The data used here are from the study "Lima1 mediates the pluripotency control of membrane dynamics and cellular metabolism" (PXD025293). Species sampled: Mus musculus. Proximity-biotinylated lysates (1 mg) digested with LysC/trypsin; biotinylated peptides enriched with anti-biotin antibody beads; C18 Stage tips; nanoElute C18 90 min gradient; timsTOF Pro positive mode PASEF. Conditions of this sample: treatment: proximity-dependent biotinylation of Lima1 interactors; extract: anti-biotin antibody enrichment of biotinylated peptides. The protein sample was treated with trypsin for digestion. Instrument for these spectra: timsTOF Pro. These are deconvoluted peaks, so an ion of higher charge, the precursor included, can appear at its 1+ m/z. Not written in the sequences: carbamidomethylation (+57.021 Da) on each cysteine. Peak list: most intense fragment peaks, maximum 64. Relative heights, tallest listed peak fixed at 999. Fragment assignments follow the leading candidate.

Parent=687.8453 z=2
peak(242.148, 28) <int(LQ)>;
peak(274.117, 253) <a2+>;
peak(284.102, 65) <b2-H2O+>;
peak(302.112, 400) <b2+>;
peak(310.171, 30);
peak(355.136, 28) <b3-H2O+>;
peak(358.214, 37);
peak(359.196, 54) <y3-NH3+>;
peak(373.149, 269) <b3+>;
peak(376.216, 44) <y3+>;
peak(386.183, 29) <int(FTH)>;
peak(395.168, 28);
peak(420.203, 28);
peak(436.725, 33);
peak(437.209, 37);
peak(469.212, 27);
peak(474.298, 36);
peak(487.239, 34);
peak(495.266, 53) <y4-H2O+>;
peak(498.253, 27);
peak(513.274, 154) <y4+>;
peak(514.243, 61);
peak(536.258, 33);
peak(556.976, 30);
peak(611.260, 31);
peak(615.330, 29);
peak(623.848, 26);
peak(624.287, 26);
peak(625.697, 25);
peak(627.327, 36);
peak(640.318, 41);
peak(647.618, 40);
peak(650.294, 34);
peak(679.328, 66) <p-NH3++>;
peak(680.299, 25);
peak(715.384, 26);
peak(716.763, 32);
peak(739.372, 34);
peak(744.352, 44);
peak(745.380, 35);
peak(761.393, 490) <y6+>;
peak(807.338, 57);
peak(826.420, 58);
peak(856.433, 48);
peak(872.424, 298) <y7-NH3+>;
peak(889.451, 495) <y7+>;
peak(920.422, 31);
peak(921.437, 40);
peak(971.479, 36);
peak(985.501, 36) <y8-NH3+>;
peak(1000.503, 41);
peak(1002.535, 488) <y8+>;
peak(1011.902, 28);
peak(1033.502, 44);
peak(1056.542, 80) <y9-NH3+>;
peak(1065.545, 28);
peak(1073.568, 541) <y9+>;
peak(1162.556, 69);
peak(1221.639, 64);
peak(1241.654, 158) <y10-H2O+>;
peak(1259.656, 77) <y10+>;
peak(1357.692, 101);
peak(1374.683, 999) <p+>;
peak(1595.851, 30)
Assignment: DWALQFTHQTK
Confidence: 0.99
Share of listed intensity explained: 76%; Backbone bonds with an ion: 7 of 10; From protein: Disintegrin and metalloproteinase domain-containing protein 19 (Adam19, O35674); Stretches of unproven order: F6-T7, Q9-K11